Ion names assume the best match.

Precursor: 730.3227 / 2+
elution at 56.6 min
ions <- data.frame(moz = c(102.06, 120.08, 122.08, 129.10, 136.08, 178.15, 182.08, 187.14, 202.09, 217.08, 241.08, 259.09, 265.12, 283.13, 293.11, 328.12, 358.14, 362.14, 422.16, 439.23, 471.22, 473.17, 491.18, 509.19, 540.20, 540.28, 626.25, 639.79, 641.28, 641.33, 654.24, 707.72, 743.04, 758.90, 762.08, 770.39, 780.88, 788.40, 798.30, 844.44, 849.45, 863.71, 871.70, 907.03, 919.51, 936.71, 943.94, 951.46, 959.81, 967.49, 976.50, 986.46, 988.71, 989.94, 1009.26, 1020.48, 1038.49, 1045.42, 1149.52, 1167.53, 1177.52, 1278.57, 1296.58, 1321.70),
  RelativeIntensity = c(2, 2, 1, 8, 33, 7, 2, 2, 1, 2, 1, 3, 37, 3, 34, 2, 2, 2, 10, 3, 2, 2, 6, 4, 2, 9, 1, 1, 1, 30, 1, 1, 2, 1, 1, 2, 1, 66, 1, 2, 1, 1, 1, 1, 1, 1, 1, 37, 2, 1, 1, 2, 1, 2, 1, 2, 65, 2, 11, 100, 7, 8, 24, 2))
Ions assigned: {"182.08": "y1", "283.13": "y2", "439.23": "y3", "540.28": "y4", "641.33": "y5", "788.40": "y6", "951.46": "y7", "1038.49": "y8", "1167.53": "y9", "1296.58": "y10", "293.11": "b2", "422.16": "b3", "509.19": "b4", "1177.52": "b9", "1278.57": "b10", "639.79": "b10++", "770.39": "y6-H2O", "1020.48": "y8-H2O", "1149.52": "y9-H2O", "491.18": "b4-H2O", "654.24": "b5-H2O", "265.12": "a2", "217.08": "internal ES", "241.08": "internal EE-H2O", "259.09": "internal EE", "102.06": "Imm-E", "120.08": "Imm-F", "136.08": "Imm-Y"}
Suggested sequence: YEESYFTTRTY
How sure: very high
Precursor error: +0.4 ppm
Matched intensity: 88%
Backbone bonds with an ion: 10 of 10
From protein: Emerin (EMD, P50402)
Observed mass: 1458.631 Da
Stretches of unproven order: none

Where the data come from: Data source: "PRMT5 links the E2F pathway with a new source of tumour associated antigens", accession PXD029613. The sample was obtained from Homo sapiens. Conditions of this sample: strain: HCT116; material: colon cancer cells. The samples were not digested with a protease. Analysis was carried out on Orbitrap Fusion Lumos.